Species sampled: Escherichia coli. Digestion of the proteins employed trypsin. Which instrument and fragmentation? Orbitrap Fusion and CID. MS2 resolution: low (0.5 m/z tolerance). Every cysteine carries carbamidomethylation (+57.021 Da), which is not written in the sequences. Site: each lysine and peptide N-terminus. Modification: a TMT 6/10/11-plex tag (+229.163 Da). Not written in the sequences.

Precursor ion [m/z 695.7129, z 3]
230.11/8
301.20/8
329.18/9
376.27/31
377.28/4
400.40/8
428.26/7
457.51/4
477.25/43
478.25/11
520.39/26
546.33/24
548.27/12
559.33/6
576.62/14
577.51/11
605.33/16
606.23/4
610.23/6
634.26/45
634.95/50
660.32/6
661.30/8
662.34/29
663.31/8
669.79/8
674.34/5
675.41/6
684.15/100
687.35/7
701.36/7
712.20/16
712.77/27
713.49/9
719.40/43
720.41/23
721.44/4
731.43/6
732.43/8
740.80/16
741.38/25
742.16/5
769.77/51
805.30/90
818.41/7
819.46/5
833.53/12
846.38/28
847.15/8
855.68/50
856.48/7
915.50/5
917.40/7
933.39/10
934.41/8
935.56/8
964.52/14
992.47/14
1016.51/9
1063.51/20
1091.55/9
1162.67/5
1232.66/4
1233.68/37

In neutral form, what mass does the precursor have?
Take the m/z, subtract 1.00728, multiply what remains by 3, and you get 2084.117 Da.

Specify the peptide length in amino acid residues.
Number of residues: 17.

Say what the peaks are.
376.27 is y1 +K | 477.25 is y2 +T | 548.27 is y3 +A | 605.33 is y4 +G | 662.34 is y5 +G | 719.40 is y6 +G | 818.41 is y7 +V | 933.39 is y8 +D | 610.23 is b4 | 520.39 is b8^2 | 576.62 is b9^2 +L | 634.26 is b10^2 +D | 684.15 is b11^2 +V | 712.77 is b12^2 +G | 740.80 is b13^2 +G | 769.77 is b14^2 +G | 805.30 is b15^2 +A | 855.68 is b16^2 +T | 701.36 is y6-18 | 915.50 is y8-18 | 846.38 is b16-18^2 | 377.28 is y1 iso1 | 478.25 is y2 iso1 | 606.23 is y4 iso1 | 663.31 is y5 iso1 | 720.41 is y6 iso1 | 819.46 is y7 iso1

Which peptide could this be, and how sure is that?
HGGEPANFLDVGGGATK
Reliability: 0.99

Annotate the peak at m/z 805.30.
m/z: 805.30 | Ion: b15^2 | Description: the first 15 residues (HGGEPANFLDVGGGA), charge 2+

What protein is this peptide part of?
Succinate--CoA ligase [ADP-forming] subunit beta (sucC, P0A838), residues 279 to 295.

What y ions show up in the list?
y1, y2, y3, y4, y5, y6, y7 and y8.

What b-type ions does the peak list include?
b4, b8, b9, b10, b11, b12, b13, b14, b15 and b16.